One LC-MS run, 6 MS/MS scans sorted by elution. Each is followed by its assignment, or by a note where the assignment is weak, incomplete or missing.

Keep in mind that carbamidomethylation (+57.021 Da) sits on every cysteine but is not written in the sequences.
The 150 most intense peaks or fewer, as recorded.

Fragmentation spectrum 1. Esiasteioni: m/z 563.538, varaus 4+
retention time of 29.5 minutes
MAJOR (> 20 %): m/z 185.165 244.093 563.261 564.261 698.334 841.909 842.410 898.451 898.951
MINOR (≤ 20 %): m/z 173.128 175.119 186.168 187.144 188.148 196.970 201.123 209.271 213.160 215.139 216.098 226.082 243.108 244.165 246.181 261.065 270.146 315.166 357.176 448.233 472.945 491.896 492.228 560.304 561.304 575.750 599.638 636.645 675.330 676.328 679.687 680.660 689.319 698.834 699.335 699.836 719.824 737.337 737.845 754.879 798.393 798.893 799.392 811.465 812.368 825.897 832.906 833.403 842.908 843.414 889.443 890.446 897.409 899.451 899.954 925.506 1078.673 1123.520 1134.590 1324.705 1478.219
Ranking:
1. LVN[+0.9840]QLSSLPDRNTHN[+0.9840]GQEVK [likely, 80%]
2. LVNQ[+0.9840]LSSLPDRNTHN[+0.9840]GQEVK [long shot, 10%]
Measured neutral mass: 2250.123 Da
Fragment annotation for the first candidate:
- 173.128: int(LS-CO)
- 185.165: a2
- 186.168: a2 13C
- 201.123: int(LS)
- 213.160: b2
- 216.098: int(NT)
- 244.093: int(N[+0.9840]Q)
- 246.181: y2
- 357.176: int(N[+0.9840]QL)
- 560.304: y5
- 561.304: y5 13C
- 675.330: y6
- 676.328: y6 13C
- 698.334: y12^2
- 698.834: y12^2 13C
- 699.335: y12^2 13C2
- 699.836: y12^2 13C3
- 754.879: y13^2
- 798.393: y14^2
- 798.893: y14^2 13C
- 799.392: y14^2 13C2
- 832.906: y15-H2O^2
- 833.403: y15-NH3^2
- 841.909: y15^2
- 842.410: y15^2 13C
- 842.908: y15^2 13C2
- 843.414: y15^2 13C3
- 889.443: y16-H2O^2
- 898.451: y16^2
- 898.951: y16^2 13C
- 899.451: y16^2 13C2
- 899.954: y16^2 13C3

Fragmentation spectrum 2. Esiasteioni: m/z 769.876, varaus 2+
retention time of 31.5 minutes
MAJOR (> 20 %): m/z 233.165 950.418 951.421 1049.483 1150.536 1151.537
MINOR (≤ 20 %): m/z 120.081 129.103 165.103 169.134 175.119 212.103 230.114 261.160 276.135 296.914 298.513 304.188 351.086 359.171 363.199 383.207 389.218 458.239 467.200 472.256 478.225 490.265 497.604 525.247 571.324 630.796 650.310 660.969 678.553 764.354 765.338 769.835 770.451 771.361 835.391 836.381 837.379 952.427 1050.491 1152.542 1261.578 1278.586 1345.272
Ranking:
1. IFQTVN[+0.9840]ANATDTSR [likely, 65%]
2. IFQTVNAN[+0.9840]ATDTSR [long shot, 35%]
Measured neutral mass: 1537.737 Da
Fragment annotation for the first candidate:
- 120.081: imm. F
- 175.119: y1
- 212.103: int(QT-H2O)
- 230.114: int(QT)
- 233.165: a2
- 261.160: b2
- 276.135: int(FQ)
- 363.199: y3
- 389.218: b3
- 467.200: y9-NH3^2
- 472.256: b4-H2O
- 478.225: y4
- 490.265: b4
- 525.247: y10^2
- 571.324: b5-H2O
- 630.796: y12-H2O^2
- 650.310: y6
- 764.354: y7
- 835.391: y8
- 950.418: y9
- 951.421: y9 13C
- 952.427: y9 13C2
- 1049.483: y10
- 1050.491: y10 13C
- 1150.536: y11
- 1151.537: y11 13C
- 1152.542: y11 13C2
- 1278.586: y12

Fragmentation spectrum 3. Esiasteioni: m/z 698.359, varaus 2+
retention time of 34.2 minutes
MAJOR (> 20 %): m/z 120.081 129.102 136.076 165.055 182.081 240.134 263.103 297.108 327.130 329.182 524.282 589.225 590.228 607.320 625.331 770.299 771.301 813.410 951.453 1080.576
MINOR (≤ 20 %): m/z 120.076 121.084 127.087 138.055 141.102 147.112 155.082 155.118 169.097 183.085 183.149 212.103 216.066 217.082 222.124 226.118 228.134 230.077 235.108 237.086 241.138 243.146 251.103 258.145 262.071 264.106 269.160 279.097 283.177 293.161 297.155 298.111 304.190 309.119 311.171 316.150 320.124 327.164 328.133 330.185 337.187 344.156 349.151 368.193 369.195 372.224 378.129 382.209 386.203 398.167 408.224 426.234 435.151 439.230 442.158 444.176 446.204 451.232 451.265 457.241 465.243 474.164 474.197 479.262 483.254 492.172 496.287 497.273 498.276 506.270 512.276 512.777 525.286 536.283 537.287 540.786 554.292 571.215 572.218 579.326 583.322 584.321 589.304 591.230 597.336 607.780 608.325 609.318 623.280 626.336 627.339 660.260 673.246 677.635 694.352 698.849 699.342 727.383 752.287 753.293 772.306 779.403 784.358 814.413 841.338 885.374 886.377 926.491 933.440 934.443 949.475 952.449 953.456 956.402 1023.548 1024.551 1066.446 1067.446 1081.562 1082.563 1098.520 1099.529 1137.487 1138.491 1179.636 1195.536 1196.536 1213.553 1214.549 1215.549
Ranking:
1. TDVGPITT[+27.9949]PNPQK [long shot, 30%]
2. TDVGPIT[+27.9949]TPNPQK [long shot, 10%]
3. none of these [toss-up, 60%]
Measured neutral mass: 1394.703 Da
Fragment annotation for the first candidate:
- 129.102: y1-H2O
- 147.112: y1
- 217.082: b2
- 258.145: y2-NH3
- 316.150: b3
- 372.224: y3
- 512.276: y9^2
- 512.777: y9^2 13C
- 540.786: y10^2
- 583.322: y5
- 584.321: y5 13C
- 694.352: y6-H2O
- 813.410: b8
- 814.413: b8 13C
- 926.491: y8
- 1023.548: y9
- 1024.551: y9 13C
- 1080.576: y10
- 1179.636: y11

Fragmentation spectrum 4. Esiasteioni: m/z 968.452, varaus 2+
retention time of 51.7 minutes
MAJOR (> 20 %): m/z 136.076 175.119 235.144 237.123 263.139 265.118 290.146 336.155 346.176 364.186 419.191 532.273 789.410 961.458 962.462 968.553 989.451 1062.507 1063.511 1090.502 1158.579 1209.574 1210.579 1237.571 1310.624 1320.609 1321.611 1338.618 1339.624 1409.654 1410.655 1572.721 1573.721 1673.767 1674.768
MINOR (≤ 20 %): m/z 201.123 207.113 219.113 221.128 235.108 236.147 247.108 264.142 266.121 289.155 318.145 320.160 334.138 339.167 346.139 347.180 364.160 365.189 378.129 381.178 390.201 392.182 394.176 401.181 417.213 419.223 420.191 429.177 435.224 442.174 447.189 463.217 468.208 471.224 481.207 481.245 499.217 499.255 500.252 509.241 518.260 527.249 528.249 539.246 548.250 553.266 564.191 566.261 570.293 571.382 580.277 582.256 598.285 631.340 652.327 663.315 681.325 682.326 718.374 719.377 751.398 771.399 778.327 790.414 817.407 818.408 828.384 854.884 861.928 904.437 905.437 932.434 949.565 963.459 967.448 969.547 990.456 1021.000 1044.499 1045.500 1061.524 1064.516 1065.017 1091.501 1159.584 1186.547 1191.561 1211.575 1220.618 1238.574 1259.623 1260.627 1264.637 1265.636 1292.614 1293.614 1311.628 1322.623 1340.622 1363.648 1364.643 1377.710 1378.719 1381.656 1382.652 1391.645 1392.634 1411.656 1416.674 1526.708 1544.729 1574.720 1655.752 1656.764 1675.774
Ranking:
1. YVTYAT[+27.9949]FTGDASVLEDR [likely, 75%]
2. YVTYATFT[+27.9949]GDASVLEDR [long shot, 15%]
Measured neutral mass: 1934.889 Da
Fragment annotation for the first candidate:
- 136.076: imm. Y
- 175.119: y1
- 201.123: int(VT)
- 207.113: int(YA-CO)
- 235.108: int(YA)
- 235.144: a2
- 236.147: a2 13C
- 237.123: int(TY-CO)
- 247.108: int(TY-H2O)
- 263.139: b2
- 264.142: b2 13C
- 265.118: int(TY)
- 266.121: int(TY) 13C
- 290.146: y2
- 318.145: int(TYA-H2O)
- 336.155: int(TYA)
- 346.176: b3-H2O
- 347.180: b3-H2O 13C
- 364.186: b3
- 365.189: b3 13C
- 401.181: y3-H2O
- 419.191: y3
- 420.191: y3 13C
- 435.224: int(VTYA)
- 499.255: a4
- 509.241: b4-H2O
- 527.249: b4
- 528.249: b4 13C
- 532.273: y4
- 570.293: a5
- 580.277: b5-H2O
- 598.285: b5
- 631.340: y5
- 718.374: y6
- 719.377: y6 13C
- 771.399: y7-H2O
- 789.410: y7
- 790.414: y7 13C
- 828.384: y15-H2O^2
- 904.437: y8
- 905.437: y8 13C
- 961.458: y9
- 962.462: y9 13C
- 963.459: y9 13C2
- 1044.499: y10-H2O
- 1045.500: y10-H2O 13C
- 1062.507: y10
- 1063.511: y10 13C
- 1064.516: y10 13C2
- 1191.561: y11-H2O
- 1209.574: y11
- 1210.579: y11 13C
- 1211.575: y11 13C2
- 1320.609: y12-H2O
- 1321.611: y12-H2O 13C
- 1322.623: y12-H2O 13C2
- 1338.618: y12
- 1339.624: y12 13C
- 1340.622: y12 13C2
- 1391.645: y13-H2O
- 1409.654: y13
- 1410.655: y13 13C
- 1411.656: y13 13C2
- 1572.721: y14
- 1573.721: y14 13C
- 1574.720: y14 13C2
- 1655.752: y15-H2O
- 1656.764: y15-H2O 13C
- 1673.767: y15
- 1674.768: y15 13C
- 1675.774: y15 13C2

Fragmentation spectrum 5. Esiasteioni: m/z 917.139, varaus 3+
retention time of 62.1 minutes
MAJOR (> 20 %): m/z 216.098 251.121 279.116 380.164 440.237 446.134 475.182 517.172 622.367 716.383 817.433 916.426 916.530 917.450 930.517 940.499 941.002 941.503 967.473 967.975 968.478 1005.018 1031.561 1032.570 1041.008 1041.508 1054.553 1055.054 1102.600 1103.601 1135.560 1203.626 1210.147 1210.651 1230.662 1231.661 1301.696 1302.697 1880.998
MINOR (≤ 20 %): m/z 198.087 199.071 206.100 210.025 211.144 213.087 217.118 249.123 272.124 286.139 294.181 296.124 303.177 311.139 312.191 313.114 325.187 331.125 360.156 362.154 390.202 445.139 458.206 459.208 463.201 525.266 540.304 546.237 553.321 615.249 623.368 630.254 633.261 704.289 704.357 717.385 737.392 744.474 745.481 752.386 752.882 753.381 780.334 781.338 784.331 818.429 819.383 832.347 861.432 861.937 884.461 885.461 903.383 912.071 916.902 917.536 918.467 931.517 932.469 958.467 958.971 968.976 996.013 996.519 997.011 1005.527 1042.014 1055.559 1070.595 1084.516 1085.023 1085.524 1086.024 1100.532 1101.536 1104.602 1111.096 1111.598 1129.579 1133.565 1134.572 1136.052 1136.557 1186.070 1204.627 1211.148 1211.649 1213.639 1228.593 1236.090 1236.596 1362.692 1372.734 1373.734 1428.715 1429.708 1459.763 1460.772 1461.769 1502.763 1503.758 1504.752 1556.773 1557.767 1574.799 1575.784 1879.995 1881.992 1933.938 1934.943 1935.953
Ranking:
1. NTDPTIVEPLIQSLQTDFN[+0.9840]GYVRK [near certain, 99%]
Measured neutral mass: 2748.395 Da
Fragment annotation:
- 198.087: b2-H2O
- 199.071: b2-NH3
- 216.098: b2
- 294.181: int(PTI-H2O)
- 303.177: y5-NH3^2
- 312.191: int(PTI)
- 313.114: b3-H2O
- 331.125: b3
- 540.304: int(PTIVE)
- 622.367: y5
- 623.368: y5 13C
- 737.392: y6
- 884.461: y7
- 885.461: y7 13C
- 940.499: y16^2
- 941.002: y16^2 13C
- 941.503: y16^2 13C2
- 967.473: b9
- 968.478: b9 13C
- 996.013: y17-H2O^2
- 1005.018: y17^2
- 1005.527: y17^2 13C
- 1054.553: y18^2
- 1055.054: y18^2 13C
- 1055.559: y18^2 13C2
- 1100.532: y9
- 1101.536: y9 13C
- 1111.096: y19^2
- 1111.598: y19^2 13C
- 1210.147: y21^2
- 1210.651: y21^2 13C
- 1211.148: y21^2 13C2
- 1211.649: y21^2 13C3
- 1228.593: y10
- 1428.715: y12
- 1429.708: y12 13C
- 1556.773: y13
- 1557.767: y13 13C
- 1879.995: y16
- 1880.998: y16 13C
- 1881.992: y16 13C2

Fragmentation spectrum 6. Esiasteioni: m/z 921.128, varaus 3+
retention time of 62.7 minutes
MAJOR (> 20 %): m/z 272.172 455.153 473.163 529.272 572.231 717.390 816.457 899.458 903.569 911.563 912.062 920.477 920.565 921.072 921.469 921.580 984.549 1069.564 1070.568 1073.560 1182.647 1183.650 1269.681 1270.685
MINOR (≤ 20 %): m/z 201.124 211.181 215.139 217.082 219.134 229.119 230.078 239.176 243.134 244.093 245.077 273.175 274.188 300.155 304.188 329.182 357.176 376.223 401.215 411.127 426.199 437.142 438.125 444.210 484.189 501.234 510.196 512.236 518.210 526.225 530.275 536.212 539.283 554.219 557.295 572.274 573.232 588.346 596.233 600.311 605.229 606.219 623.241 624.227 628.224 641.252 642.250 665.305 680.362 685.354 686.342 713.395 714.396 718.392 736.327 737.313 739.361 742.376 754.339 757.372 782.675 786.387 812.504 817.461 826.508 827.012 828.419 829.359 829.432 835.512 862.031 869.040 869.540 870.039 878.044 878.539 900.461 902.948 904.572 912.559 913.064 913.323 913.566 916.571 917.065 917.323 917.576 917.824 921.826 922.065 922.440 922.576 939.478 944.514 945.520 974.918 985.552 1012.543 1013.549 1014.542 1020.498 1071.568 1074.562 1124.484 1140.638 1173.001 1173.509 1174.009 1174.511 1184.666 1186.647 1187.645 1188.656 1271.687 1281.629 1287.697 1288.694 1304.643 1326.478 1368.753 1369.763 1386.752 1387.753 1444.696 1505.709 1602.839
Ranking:
1. SIQDIEATVDSN[+0.9840]TVTLEQVESNIVR [very likely, 95%]
Measured neutral mass: 2760.362 Da
Fragment annotation:
- 201.124: b2
- 274.188: y2
- 329.182: b3
- 357.176: int(IQD)
- 426.199: b4-H2O
- 444.210: b4
- 539.283: b5-H2O
- 557.295: b5
- 588.346: y5
- 686.342: b6
- 717.390: y6
- 718.392: y6 13C
- 739.361: b7-H2O
- 757.372: b7
- 816.457: y7
- 817.461: y7 13C
- 902.948: y16^2
- 939.478: b9-H2O
- 944.514: y8
- 945.520: y8 13C
- 1073.560: y9
- 1074.562: y9 13C
- 1186.647: y10
- 1187.645: y10 13C
- 1188.656: y10 13C2
- 1269.681: y11-H2O
- 1270.685: y11-H2O 13C
- 1271.687: y11-H2O 13C2
- 1287.697: y11
- 1288.694: y11 13C
- 1368.753: y12-H2O
- 1369.763: y12-H2O 13C
- 1386.752: y12
- 1387.753: y12 13C
- 1602.839: y14

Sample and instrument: The sample under study is from Synechocystis sp. PCC 6803 substr. GT-I. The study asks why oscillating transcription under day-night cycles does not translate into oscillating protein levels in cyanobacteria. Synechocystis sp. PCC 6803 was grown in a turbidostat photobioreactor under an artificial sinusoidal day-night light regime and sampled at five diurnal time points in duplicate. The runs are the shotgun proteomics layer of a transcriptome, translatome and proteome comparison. Sample details: strain: PCC 6803 substrain GT-I; material: cells; medium: BG-11; setting: turbidostat photobioreactor, artificial day-night light regime, 7% CO2. Proteolytic enzyme: trypsin. Spectra were recorded on Q Exactive HF using HCD fragmentation.